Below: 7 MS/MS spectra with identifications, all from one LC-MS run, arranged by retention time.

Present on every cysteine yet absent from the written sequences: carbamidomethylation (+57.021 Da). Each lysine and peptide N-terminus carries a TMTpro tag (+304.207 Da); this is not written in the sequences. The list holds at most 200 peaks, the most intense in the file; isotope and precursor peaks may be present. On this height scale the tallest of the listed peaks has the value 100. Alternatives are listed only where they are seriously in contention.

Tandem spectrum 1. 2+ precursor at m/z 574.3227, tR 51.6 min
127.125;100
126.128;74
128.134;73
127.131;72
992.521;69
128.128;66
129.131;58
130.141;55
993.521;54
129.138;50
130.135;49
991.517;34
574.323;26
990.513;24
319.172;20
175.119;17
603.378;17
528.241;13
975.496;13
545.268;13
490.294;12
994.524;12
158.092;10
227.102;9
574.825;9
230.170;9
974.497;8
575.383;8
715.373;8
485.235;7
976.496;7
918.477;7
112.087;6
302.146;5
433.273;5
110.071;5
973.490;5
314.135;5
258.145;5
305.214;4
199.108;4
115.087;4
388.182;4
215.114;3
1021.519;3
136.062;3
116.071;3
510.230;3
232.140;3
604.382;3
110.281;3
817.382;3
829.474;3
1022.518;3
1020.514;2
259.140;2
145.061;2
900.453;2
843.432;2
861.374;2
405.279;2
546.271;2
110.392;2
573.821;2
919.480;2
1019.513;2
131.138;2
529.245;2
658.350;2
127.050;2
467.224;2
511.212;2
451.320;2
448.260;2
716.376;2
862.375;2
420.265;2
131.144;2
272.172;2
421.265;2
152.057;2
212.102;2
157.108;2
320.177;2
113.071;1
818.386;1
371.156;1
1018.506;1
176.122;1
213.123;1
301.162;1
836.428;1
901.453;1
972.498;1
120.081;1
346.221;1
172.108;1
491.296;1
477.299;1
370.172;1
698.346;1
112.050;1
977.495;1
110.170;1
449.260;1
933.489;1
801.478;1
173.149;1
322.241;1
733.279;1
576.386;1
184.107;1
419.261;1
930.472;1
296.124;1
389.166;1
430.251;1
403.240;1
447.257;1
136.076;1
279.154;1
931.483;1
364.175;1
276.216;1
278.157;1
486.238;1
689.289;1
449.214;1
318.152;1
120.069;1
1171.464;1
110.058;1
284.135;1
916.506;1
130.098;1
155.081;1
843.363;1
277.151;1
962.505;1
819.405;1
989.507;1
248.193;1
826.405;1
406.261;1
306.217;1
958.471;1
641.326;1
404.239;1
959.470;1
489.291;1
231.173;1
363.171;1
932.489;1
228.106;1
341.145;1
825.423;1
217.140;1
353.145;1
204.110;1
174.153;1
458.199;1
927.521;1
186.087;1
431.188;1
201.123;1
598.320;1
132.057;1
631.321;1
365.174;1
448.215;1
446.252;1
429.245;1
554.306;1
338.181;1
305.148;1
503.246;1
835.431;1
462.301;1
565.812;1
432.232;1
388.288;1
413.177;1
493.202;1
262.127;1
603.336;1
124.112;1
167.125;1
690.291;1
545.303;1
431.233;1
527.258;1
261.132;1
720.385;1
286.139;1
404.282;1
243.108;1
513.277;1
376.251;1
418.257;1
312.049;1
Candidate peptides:
  QGLPESGR, probability 0.99
Share of listed intensity explained: 65% | Neutral mass: 1146.631 Da | Residues the ladder does not order: none
Peak labels: 112.087 (immonium R-NH3) | 126.128 (tag reporter) | 127.125 (tag reporter) | 127.131 (tag reporter) | 128.128 (tag reporter) | 128.134 (tag reporter) | 129.131 (tag reporter) | 129.138 (tag reporter) | 130.135 (tag reporter) | 130.141 (tag reporter) | 131.138 (tag reporter) | 131.144 (tag reporter) | 157.108 (y1-H2O) | 158.092 (y1-NH3) | 175.119 (y1) | 176.122 (y1 13C) | 215.114 (y2-NH3) | 232.140 (y2) | 296.124 (internal PES-H2O) | 301.162 (y3-H2O) | 302.146 (y3-NH3) | 305.214 (whole tag) | 306.217 (whole tag 13C) | 314.135 (internal PES) | 319.172 (y3) | 320.177 (y3 13C) | 371.156 (internal PESG) | 405.279 (a1) | 431.188 (y4-NH3) | 433.273 (b1) | 448.215 (y4) | 462.301 (a2) | 490.294 (b2) | 491.296 (b2 13C) | 527.258 (y5-H2O) | 528.241 (y5-NH3) | 529.245 (y5-NH3 13C) | 545.268 (y5) | 546.271 (y5 13C) | 565.812 (parent-NH3(2+)) | 574.323 (parent(2+)) | 574.825 (parent(2+) 13C) | 603.378 (b3) | 604.382 (b3 13C) | 641.326 (y6-NH3) | 658.350 (y6) | 698.346 (y7-NH3) | 715.373 (y7) | 716.376 (y7 13C) | 801.478 (a5) | 829.474 (b5) | 916.506 (b6)

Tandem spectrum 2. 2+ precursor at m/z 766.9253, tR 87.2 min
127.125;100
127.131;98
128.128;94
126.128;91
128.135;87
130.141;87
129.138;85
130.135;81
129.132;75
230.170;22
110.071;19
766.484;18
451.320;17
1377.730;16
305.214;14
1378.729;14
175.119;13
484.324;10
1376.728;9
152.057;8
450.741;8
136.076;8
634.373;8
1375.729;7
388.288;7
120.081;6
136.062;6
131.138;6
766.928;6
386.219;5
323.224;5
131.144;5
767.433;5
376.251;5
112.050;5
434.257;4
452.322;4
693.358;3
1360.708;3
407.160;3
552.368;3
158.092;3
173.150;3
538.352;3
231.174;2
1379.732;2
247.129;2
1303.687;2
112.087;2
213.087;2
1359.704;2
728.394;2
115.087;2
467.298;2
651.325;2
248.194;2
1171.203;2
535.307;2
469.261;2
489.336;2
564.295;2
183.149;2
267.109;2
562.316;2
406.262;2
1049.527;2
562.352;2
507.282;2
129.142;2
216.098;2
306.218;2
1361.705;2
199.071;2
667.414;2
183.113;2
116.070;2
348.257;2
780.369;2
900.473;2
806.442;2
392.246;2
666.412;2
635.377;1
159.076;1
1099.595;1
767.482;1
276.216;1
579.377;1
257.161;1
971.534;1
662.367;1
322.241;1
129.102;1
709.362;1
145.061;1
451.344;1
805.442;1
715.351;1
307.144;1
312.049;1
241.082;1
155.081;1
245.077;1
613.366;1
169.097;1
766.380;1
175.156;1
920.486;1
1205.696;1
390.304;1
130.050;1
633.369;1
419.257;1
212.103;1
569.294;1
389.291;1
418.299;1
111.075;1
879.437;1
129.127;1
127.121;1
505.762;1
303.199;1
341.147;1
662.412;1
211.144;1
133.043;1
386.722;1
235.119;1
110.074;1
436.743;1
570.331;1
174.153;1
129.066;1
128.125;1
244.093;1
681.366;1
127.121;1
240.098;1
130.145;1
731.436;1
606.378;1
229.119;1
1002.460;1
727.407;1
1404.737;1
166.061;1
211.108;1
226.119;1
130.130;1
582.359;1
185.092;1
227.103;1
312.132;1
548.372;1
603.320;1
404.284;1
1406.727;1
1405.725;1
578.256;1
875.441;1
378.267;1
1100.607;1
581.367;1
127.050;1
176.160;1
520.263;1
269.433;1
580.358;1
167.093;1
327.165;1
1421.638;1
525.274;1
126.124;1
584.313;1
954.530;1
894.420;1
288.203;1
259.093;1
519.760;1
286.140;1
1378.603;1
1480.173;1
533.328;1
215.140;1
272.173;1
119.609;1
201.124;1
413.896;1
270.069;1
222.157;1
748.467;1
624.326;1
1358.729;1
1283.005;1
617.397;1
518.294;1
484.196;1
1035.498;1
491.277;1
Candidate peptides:
  EQMLNEPLVR, probability 0.90
Share of listed intensity explained: 70% | Neutral mass: 1531.836 Da | Residues the ladder does not order: P7-V9
Peak labels: 112.087 (immonium R-NH3) | 126.124 (tag reporter) | 126.128 (tag reporter) | 127.121 (tag reporter) | 127.121 (tag reporter) | 127.125 (tag reporter) | 127.131 (tag reporter) | 128.125 (tag reporter) | 128.128 (tag reporter) | 128.135 (tag reporter) | 129.127 (tag reporter) | 129.132 (tag reporter) | 129.138 (tag reporter) | 129.142 (tag reporter) | 130.130 (tag reporter) | 130.135 (tag reporter) | 130.141 (tag reporter) | 130.145 (tag reporter) | 131.138 (tag reporter) | 131.144 (tag reporter) | 158.092 (y1-NH3) | 175.119 (y1) | 257.161 (y2-NH3) | 305.214 (whole tag) | 306.218 (whole tag 13C) | 406.262 (a1) | 434.257 (b1) | 467.298 (y4-NH3) | 484.324 (y4) | 562.316 (b2) | 613.366 (y5) | 693.358 (b3) | 727.407 (y6) | 766.928 (parent(2+)) | 767.433 (parent(2+) 13C) | 806.442 (b4) | 920.486 (b5) | 971.534 (y8) | 1049.527 (b6) | 1099.595 (y9) | 1100.607 (y9 13C) | 1358.729 (b9)

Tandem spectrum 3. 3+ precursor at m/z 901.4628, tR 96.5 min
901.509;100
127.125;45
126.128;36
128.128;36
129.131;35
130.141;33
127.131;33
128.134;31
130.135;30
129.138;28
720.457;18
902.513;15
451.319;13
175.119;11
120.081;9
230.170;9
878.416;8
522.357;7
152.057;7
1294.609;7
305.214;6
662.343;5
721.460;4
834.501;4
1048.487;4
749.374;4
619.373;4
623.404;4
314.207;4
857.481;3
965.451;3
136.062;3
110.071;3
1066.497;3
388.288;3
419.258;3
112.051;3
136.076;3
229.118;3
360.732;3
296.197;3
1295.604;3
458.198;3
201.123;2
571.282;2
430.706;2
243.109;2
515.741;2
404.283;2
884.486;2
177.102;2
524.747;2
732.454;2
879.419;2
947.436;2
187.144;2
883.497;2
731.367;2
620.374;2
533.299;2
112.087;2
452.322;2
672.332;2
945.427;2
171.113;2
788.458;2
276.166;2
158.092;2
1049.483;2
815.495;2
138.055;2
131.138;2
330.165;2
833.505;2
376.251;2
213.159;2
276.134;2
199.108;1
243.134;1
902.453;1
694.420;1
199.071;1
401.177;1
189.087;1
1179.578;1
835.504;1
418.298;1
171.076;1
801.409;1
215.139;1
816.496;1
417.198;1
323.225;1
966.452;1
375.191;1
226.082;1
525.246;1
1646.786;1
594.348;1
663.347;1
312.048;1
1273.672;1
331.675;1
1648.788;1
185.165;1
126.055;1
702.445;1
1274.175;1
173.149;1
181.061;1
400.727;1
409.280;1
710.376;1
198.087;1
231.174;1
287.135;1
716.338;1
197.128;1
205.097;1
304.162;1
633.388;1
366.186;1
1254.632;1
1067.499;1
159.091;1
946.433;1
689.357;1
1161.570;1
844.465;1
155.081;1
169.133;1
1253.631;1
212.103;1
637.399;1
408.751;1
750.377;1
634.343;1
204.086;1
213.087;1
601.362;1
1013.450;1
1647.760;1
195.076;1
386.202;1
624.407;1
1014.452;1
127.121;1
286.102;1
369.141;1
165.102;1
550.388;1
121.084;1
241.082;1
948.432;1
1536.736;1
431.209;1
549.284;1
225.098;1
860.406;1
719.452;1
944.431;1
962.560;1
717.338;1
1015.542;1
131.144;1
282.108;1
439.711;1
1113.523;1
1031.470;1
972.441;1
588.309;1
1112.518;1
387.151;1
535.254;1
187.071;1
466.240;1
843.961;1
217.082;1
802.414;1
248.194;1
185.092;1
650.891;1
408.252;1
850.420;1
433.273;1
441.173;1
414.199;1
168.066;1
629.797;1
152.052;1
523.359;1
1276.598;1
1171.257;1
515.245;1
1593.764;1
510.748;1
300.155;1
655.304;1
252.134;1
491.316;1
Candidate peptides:
  NNESESTLDLEGFQNPTAK, probability 0.99
Share of listed intensity explained: 58% | Neutral mass: 2701.367 Da | Residues the ladder does not order: L10-E11
Peak labels: 120.081 (immonium F) | 121.084 (immonium F 13C) | 126.128 (tag reporter) | 127.121 (tag reporter) | 127.125 (tag reporter) | 127.131 (tag reporter) | 128.128 (tag reporter) | 128.134 (tag reporter) | 129.131 (tag reporter) | 129.138 (tag reporter) | 130.135 (tag reporter) | 130.141 (tag reporter) | 131.138 (tag reporter) | 131.144 (tag reporter) | 300.155 (internal LEG) | 305.214 (whole tag) | 330.165 (internal TLD) | 360.732 (y4(2+)) | 408.751 (y5-H2O(2+)) | 417.198 (internal STLD) | 419.258 (b1) | 451.319 (y1) | 452.322 (y1 13C) | 522.357 (y2) | 523.359 (y2 13C) | 533.299 (b2) | 623.404 (y3) | 624.407 (y3 13C) | 634.343 (a3) | 662.343 (b3) | 663.347 (b3 13C) | 702.445 (y4-H2O) | 720.457 (y4) | 721.460 (y4 13C) | 731.367 (b4-H2O) | 749.374 (b4) | 750.377 (b4 13C) | 834.501 (y5) | 835.504 (y5 13C) | 850.420 (a5) | 860.406 (b5-H2O) | 878.416 (b5) | 879.419 (b5 13C) | 947.436 (b6-H2O) | 948.432 (b6-H2O 13C) | 962.560 (y6) | 965.451 (b6) | 966.452 (b6 13C) | 1048.487 (b7-H2O) | 1049.483 (b7-H2O 13C) | 1066.497 (b7) | 1067.499 (b7 13C) | 1161.570 (b8-H2O) | 1179.578 (b8) | 1276.598 (b9-H2O) | 1294.609 (b9) | 1295.604 (b9 13C) | 1536.736 (b11) | 1593.764 (b12)

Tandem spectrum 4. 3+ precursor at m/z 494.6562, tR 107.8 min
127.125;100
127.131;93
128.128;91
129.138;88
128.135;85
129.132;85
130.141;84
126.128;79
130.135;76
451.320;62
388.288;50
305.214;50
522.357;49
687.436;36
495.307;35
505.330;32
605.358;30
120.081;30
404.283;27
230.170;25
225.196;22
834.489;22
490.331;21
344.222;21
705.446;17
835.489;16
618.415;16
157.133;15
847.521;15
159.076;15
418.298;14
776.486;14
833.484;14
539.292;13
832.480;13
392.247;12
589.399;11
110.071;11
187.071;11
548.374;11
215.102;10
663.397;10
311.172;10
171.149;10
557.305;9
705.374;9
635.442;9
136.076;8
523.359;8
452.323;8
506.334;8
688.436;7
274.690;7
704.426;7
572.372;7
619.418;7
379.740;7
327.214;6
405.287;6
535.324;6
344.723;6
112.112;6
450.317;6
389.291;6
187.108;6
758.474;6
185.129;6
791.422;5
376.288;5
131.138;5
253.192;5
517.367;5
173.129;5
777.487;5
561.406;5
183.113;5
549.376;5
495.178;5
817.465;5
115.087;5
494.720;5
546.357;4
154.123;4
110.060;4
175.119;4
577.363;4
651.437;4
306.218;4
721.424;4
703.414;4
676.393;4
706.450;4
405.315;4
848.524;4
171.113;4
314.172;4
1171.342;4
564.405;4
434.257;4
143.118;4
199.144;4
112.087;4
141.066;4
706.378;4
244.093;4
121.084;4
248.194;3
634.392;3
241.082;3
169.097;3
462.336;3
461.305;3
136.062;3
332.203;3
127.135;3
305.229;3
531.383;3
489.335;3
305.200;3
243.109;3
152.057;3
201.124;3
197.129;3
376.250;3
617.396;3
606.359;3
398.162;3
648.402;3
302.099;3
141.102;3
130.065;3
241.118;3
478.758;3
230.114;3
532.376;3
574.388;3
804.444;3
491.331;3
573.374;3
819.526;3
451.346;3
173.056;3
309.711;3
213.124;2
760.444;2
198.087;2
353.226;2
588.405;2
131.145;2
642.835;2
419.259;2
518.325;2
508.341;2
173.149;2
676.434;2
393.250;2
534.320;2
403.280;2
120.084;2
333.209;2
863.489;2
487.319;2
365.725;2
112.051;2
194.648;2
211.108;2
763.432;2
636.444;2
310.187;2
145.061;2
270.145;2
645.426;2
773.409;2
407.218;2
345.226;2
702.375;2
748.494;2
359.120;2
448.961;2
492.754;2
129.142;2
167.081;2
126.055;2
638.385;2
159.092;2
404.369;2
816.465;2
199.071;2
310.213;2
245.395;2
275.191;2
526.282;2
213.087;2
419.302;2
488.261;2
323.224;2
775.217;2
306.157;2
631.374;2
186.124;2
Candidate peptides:
  SLLSAALAK, probability 0.99
Share of listed intensity explained: 56% | Neutral mass: 1480.947 Da | Residues the ladder does not order: none
Peak labels: 126.128 (tag reporter) | 127.125 (tag reporter) | 127.131 (tag reporter) | 127.135 (tag reporter) | 128.128 (tag reporter) | 128.135 (tag reporter) | 129.132 (tag reporter) | 129.138 (tag reporter) | 129.142 (tag reporter) | 130.135 (tag reporter) | 130.141 (tag reporter) | 131.138 (tag reporter) | 131.145 (tag reporter) | 230.114 (internal SAA) | 305.214 (whole tag) | 306.218 (whole tag 13C) | 309.711 (y3-NH3(2+)) | 310.213 (y3-NH3(2+) 13C) | 392.247 (b1) | 393.250 (b1 13C) | 451.320 (y1) | 452.323 (y1 13C) | 487.319 (b2-H2O) | 505.330 (b2) | 506.334 (b2 13C) | 522.357 (y2) | 523.359 (y2 13C) | 618.415 (b3) | 619.418 (b3 13C) | 635.442 (y3) | 636.444 (y3 13C) | 687.436 (b4-H2O) | 688.436 (b4-H2O 13C) | 705.446 (b4) | 706.450 (b4 13C) | 748.494 (a5) | 758.474 (b5-H2O) | 776.486 (b5) | 777.487 (b5 13C) | 819.526 (a6) | 847.521 (b6) | 848.524 (b6 13C)

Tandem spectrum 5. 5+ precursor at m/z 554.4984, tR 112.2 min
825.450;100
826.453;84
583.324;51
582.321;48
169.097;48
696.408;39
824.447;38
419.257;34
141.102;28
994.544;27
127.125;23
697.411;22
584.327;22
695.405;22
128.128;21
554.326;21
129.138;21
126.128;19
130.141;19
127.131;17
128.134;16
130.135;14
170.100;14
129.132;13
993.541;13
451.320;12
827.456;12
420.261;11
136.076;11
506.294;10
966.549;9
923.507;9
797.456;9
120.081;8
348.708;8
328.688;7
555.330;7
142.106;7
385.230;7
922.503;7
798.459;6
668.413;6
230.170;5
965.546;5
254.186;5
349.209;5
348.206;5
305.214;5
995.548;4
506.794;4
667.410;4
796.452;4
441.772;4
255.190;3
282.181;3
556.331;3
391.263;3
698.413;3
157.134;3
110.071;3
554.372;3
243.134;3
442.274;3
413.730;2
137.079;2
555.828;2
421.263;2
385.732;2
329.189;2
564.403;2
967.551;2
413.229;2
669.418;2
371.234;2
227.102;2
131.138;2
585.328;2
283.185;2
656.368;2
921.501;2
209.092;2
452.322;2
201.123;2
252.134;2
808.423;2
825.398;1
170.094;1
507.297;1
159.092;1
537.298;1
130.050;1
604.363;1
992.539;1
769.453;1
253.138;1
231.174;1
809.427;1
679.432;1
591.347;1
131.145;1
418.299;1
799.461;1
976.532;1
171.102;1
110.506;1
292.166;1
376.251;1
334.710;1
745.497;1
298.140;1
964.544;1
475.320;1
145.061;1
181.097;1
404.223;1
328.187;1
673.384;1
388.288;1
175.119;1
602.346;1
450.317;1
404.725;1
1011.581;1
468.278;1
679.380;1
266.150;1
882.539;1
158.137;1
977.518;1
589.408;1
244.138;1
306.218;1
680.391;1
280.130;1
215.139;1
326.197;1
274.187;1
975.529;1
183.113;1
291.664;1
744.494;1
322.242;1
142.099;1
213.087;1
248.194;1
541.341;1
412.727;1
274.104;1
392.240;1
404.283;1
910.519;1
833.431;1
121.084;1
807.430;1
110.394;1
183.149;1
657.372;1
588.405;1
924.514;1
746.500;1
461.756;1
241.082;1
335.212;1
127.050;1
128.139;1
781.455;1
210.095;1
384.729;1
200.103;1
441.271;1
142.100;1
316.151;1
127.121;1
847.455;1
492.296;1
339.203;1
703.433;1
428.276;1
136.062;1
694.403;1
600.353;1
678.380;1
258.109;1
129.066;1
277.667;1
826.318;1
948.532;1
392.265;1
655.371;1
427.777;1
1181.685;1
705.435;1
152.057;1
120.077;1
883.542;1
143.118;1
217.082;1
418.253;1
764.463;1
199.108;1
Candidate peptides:
  HVDLLEVAQETDGFSGSDLK, probability 0.90
Share of listed intensity explained: 22% | Neutral mass: 2767.456 Da | Residues the ladder does not order: H1-V2, V7-A8, E10-F14, S15-S17
Peak labels: 110.071 (immonium H) | 120.081 (immonium F) | 121.084 (immonium F 13C) | 126.128 (tag reporter) | 127.121 (tag reporter) | 127.125 (tag reporter) | 127.131 (tag reporter) | 128.128 (tag reporter) | 128.134 (tag reporter) | 128.139 (tag reporter) | 129.132 (tag reporter) | 129.138 (tag reporter) | 130.135 (tag reporter) | 130.141 (tag reporter) | 131.138 (tag reporter) | 131.145 (tag reporter) | 305.214 (whole tag) | 306.218 (whole tag 13C) | 328.688 (b3(2+)) | 329.189 (b3(2+) 13C) | 385.230 (b4(2+)) | 385.732 (b4(2+) 13C) | 441.772 (b5(2+)) | 442.274 (b5(2+) 13C) | 451.320 (y1) | 452.322 (y1 13C) | 506.294 (b6(2+)) | 506.794 (b6(2+) 13C) | 507.297 (b6(2+) 13C2) | 541.341 (b2) | 564.403 (y2) | 591.347 (b8(2+)) | 655.371 (b9(2+)) | 656.368 (b3) | 657.372 (b3 13C) | 679.432 (y3) | 769.453 (b4) | 882.539 (b5) | 883.542 (b5 13C) | 910.519 (y6) | 1011.581 (b6) | 1181.685 (b8)

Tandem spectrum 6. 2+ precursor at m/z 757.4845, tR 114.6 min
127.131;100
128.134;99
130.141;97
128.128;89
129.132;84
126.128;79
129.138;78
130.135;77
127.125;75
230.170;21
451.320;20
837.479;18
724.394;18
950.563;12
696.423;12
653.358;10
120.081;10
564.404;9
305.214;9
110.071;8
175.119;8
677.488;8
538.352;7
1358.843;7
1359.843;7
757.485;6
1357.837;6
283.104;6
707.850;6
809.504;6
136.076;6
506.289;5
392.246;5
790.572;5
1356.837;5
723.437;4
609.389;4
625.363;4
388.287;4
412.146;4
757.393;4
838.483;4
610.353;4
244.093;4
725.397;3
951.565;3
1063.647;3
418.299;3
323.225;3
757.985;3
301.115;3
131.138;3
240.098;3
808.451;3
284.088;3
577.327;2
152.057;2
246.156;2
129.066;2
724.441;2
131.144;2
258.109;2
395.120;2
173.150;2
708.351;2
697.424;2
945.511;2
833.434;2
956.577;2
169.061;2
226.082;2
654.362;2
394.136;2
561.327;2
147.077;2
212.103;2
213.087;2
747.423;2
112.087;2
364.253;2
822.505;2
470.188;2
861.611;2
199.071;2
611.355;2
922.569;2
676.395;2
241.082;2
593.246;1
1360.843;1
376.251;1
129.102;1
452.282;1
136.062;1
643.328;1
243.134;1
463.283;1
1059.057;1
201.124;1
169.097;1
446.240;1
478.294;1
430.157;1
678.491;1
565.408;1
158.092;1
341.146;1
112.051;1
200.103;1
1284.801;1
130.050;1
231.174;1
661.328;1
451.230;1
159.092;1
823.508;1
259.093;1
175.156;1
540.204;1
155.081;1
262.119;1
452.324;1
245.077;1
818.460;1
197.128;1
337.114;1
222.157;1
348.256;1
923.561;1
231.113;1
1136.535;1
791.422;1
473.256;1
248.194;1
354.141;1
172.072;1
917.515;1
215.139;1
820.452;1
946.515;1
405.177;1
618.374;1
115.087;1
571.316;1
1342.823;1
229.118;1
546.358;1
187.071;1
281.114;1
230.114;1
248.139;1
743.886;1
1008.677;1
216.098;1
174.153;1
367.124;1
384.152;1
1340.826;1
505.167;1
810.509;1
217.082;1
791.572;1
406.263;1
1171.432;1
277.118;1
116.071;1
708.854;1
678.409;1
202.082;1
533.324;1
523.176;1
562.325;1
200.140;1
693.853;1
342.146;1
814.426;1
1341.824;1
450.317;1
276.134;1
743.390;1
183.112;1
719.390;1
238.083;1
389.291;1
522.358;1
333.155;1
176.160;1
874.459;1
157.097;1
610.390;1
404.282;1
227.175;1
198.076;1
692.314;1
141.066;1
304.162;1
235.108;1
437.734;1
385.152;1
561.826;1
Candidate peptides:
  SNFALLLK, probability 0.99
Share of listed intensity explained: 76% | Neutral mass: 1512.954 Da | Residues the ladder does not order: none
Peak labels: 120.081 (immonium F) | 126.128 (tag reporter) | 127.125 (tag reporter) | 127.131 (tag reporter) | 128.128 (tag reporter) | 128.134 (tag reporter) | 129.132 (tag reporter) | 129.138 (tag reporter) | 130.135 (tag reporter) | 130.141 (tag reporter) | 131.138 (tag reporter) | 131.144 (tag reporter) | 305.214 (whole tag) | 333.155 (internal NFA) | 364.253 (a1) | 392.246 (b1) | 446.240 (internal NFAL) | 451.320 (y1) | 452.324 (y1 13C) | 478.294 (a2) | 506.289 (b2) | 564.404 (y2) | 565.408 (y2 13C) | 625.363 (a3) | 653.358 (b3) | 654.362 (b3 13C) | 677.488 (y3) | 678.491 (y3 13C) | 724.394 (b4) | 725.397 (b4 13C) | 757.485 (parent(2+)) | 757.985 (parent(2+) 13C) | 790.572 (y4) | 791.572 (y4 13C) | 820.452 (b5-NH3) | 837.479 (b5) | 838.483 (b5 13C) | 861.611 (y5) | 922.569 (a6) | 950.563 (b6) | 951.565 (b6 13C) | 1008.677 (y6) | 1063.647 (b7)

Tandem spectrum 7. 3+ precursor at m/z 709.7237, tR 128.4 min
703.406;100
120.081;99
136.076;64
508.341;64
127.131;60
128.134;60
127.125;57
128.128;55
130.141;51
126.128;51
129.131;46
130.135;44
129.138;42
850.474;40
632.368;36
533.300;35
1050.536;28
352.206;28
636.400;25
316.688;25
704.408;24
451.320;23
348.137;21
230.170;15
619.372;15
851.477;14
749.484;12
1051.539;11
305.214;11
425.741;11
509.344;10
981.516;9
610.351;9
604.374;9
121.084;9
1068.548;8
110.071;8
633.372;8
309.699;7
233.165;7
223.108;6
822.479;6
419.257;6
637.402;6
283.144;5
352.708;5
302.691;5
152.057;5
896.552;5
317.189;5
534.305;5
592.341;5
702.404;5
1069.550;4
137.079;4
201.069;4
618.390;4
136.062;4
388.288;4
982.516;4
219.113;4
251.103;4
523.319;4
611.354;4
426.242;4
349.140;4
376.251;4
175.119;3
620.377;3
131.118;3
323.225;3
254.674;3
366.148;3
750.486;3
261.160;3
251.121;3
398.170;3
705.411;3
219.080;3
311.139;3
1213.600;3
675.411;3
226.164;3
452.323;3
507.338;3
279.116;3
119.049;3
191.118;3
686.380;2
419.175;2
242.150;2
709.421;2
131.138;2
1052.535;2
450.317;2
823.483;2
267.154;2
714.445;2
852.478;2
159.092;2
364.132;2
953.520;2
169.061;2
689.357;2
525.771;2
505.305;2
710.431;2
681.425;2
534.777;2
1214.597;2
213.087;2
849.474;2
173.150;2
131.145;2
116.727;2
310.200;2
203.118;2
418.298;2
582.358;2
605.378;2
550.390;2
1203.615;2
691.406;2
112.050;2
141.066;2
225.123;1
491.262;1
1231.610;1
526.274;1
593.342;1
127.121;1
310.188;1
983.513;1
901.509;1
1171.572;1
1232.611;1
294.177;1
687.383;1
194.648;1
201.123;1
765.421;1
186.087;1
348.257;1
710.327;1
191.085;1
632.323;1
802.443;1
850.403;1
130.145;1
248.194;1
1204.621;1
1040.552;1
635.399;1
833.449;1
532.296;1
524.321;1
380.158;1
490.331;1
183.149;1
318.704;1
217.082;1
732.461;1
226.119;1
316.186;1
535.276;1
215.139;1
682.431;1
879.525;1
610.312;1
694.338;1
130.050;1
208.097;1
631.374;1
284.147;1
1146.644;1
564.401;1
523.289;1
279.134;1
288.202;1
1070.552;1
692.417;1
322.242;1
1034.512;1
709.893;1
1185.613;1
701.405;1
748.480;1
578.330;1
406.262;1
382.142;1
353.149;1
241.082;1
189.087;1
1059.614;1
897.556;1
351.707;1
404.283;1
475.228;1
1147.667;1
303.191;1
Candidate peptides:
  NNVAFMSYFLQGK, probability 0.99
Share of listed intensity explained: 83% | Neutral mass: 2126.149 Da | Residues the ladder does not order: none
Peak labels: 120.081 (immonium F) | 121.084 (immonium F 13C) | 126.128 (tag reporter) | 127.121 (tag reporter) | 127.125 (tag reporter) | 127.131 (tag reporter) | 128.128 (tag reporter) | 128.134 (tag reporter) | 129.131 (tag reporter) | 129.138 (tag reporter) | 130.135 (tag reporter) | 130.141 (tag reporter) | 130.145 (tag reporter) | 131.138 (tag reporter) | 131.145 (tag reporter) | 136.076 (immonium Y) | 137.079 (immonium Y 13C) | 186.087 (internal QG) | 191.085 (internal MS-CO) | 191.118 (internal AF-CO) | 201.069 (internal MS-H2O) | 219.080 (internal MS) | 219.113 (internal AF) | 223.108 (internal SY-CO) | 226.164 (y1(2+)) | 233.165 (internal FL-CO) | 242.150 (internal LQ) | 251.103 (internal SY) | 251.121 (internal FM-CO) | 254.674 (y2(2+)) | 261.160 (internal FL) | 279.116 (internal FM) | 283.144 (internal YF-CO) | 284.147 (internal YF-CO 13C) | 305.214 (whole tag) | 310.188 (y3-NH3(2+)) | 311.139 (internal YF) | 318.704 (y3(2+)) | 348.137 (internal FMS-H2O) | 349.140 (internal FMS-H2O 13C) | 364.132 (internal MSY-H2O) | 366.148 (internal FMS) | 380.158 (internal SYF-H2O) | 382.142 (internal MSY) | 398.170 (internal SYF) | 419.257 (b1) | 451.320 (y1) | 452.323 (y1 13C) | 490.331 (y2-H2O) | 505.305 (a2) | 508.341 (y2) | 509.344 (y2 13C) | 532.296 (y11(3+)) | 533.300 (b2) | 534.305 (b2 13C) | 604.374 (a3) | 605.378 (a3 13C) | 618.390 (y3-H2O) | 619.372 (y3-NH3) | 620.377 (y3-NH3 13C) | 632.368 (b3) | 633.372 (b3 13C) | 636.400 (y3) | 637.402 (y3 13C) | 675.411 (a4) | 686.380 (b4-NH3) | 687.383 (b4-NH3 13C) | 703.406 (b4) | 704.408 (b4 13C) | 705.411 (b4 13C2) | 732.461 (y4-NH3) | 749.484 (y4) | 750.486 (y4 13C) | 822.479 (a5) | 823.483 (a5 13C) | 833.449 (b5-NH3) | 850.474 (b5) | 851.477 (b5 13C) | 852.478 (b5 13C2) | 879.525 (y5-NH3) | 896.552 (y5) | 897.556 (y5 13C) | 953.520 (a6) | 981.516 (b6) | 982.516 (b6 13C) | 983.513 (b6 13C2) | 1040.552 (a7) | 1050.536 (b7-H2O) | 1051.539 (b7-H2O 13C) | 1052.535 (b7-H2O 13C2) | 1059.614 (y6) | 1068.548 (b7) | 1069.550 (b7 13C) | 1070.552 (b7 13C2) | 1146.644 (y7) | 1203.615 (a8) | 1204.621 (a8 13C) | 1213.600 (b8-H2O) | 1214.597 (b8-H2O 13C) | 1231.610 (b8) | 1232.611 (b8 13C)

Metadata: Taxon: Homo sapiens. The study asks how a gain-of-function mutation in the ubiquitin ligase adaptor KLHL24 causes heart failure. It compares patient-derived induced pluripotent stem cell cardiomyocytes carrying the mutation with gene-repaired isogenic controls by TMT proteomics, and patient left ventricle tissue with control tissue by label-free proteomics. Cleavage enzyme: trypsin. For these measurements the instrument was Orbitrap Exploris 480 and fragmentation was done by HCD.